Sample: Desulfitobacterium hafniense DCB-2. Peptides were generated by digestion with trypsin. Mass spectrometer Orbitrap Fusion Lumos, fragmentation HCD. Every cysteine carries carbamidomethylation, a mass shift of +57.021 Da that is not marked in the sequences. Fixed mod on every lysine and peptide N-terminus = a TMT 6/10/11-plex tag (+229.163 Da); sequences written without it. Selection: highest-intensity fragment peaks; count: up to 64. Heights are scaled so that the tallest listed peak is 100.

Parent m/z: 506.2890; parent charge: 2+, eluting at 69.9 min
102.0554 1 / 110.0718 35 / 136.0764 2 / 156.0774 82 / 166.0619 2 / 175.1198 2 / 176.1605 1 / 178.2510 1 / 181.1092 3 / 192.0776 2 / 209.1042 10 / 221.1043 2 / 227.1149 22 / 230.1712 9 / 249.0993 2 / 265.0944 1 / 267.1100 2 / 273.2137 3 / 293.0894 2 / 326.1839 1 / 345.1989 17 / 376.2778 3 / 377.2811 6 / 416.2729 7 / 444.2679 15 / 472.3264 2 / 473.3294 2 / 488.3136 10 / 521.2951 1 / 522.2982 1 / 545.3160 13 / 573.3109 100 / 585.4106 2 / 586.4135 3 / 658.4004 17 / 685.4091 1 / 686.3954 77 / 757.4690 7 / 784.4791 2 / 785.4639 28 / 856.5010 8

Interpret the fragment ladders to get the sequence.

The precursor at m/z 506.2890, charge 2+, has a neutral mass of 1010.563 Da.

In the y series, reading runs from the C-terminus and begins at water plus a proton (19.018):
y1 156.0774: +137.0596 = H
y2 227.1149: +71.0375 = A
y3 326.1839: +99.0690 = V
Final y -> MH+: 685.39 = unidentified residues

b ladder (N-terminus first), start = proton (1.007):
b1 345.1989: +344.1916 = D with the terminal +229.16
b2 444.2679: +99.0690 = V
b3 573.3109: +129.0430 = E
b4 686.3954: +113.0845 = L/I
b5 785.4639: +99.0685 = V
b6 856.5010: +71.0371 = A
Last b -> MH+ - H2O (whole peptide): 137.06 = H

Record: peptide DVELVAH, matched; mass 1010.560 Da, calculated. Caveat: nothing in these steps tells L from I.

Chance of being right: 99%
Fragment assignments:
b3: 573.3109
y1: 156.0774
b4: 686.3954
immonium H: 110.0718
b5: 785.4639
y2: 227.1149
b1: 345.1989
a4: 658.4004
b2: 444.2679
a3: 545.3160
y2-H2O: 209.1042
intact tag: 230.1712
b6: 856.5010
a5: 757.4690
a2: 416.2729
y3: 326.1839
immonium E: 102.0554